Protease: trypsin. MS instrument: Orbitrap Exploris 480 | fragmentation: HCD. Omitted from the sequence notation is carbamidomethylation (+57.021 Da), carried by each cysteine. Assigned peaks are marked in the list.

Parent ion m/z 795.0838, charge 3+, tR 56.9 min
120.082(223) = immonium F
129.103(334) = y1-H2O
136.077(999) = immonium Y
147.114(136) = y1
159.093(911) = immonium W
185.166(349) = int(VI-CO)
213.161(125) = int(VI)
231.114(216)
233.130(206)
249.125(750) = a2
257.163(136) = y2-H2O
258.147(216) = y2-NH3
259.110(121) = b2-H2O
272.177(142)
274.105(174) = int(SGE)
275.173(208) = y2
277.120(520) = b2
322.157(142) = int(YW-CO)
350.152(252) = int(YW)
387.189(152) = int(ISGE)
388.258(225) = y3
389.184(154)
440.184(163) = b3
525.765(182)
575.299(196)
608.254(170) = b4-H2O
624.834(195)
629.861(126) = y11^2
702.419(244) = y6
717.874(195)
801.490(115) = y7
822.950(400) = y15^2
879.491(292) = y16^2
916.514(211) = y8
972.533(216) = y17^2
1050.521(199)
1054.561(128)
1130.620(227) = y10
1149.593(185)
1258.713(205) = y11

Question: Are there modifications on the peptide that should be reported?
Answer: No, none to report.

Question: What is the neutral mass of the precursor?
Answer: Applying (m/z − 1.00728) × 3 yields 2382.230 Da.

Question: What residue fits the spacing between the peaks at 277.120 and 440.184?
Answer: The spacing comes out at 163.064. That corresponds to tyrosine (Y), residue mass 163.063.

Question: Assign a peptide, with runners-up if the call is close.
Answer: {"EFYWISGEIKDVDVSQVIQK": "90%"}

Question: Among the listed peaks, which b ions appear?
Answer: b2 and b3.

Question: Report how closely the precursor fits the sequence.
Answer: Taking 795.0775 as the calculated m/z, the error equals +7.9 ppm.